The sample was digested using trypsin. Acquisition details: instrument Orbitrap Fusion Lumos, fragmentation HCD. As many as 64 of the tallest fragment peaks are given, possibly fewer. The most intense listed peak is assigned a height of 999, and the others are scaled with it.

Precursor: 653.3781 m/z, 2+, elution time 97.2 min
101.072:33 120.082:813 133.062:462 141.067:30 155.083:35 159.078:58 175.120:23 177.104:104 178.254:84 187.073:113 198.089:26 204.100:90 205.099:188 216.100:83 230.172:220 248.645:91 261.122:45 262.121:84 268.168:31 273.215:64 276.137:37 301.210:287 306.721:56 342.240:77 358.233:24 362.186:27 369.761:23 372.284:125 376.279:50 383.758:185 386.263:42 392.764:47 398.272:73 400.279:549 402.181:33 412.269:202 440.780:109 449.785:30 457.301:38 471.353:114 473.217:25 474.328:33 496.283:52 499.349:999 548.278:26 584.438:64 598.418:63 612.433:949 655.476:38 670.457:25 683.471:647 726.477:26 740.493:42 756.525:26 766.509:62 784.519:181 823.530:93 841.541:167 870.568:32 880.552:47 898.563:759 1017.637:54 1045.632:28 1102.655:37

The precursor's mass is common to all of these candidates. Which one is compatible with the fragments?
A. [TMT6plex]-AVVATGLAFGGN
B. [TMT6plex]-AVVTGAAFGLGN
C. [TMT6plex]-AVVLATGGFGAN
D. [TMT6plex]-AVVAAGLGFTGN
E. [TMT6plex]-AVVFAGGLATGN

C = [TMT6plex]-AVVLATGGFGAN. Matched b and y ions per candidate: 5 for A, 4 for B, 13 for C, 4 for D and 4 for E.

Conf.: 99%
Annotated peaks:
F immonium: 120.08
y1: 133.06
int. TG-H2O: 141.07
int. TG: 159.08
int. GF-CO: 177.10
y2-NH3: 187.07
int. TGG-H2O: 198.09
y2: 204.10
int. GF: 205.10
int. TGG: 216.10
tag ion: 230.17
y3: 261.12
int. GGF: 262.12
a1: 273.22
int. FGA: 276.14
b1: 301.21
a2: 372.28
b2: 400.28
a3: 471.35
b3: 499.35
a4: 584.44
b4: 612.43
a5: 655.48
b5: 683.47
a6: 756.53
b6-H2O: 766.51
b6: 784.52
b7-H2O: 823.53
b7: 841.54
a8: 870.57
b8-H2O: 880.55
b8: 898.56
a9: 1017.64
b9: 1045.63
b10: 1102.66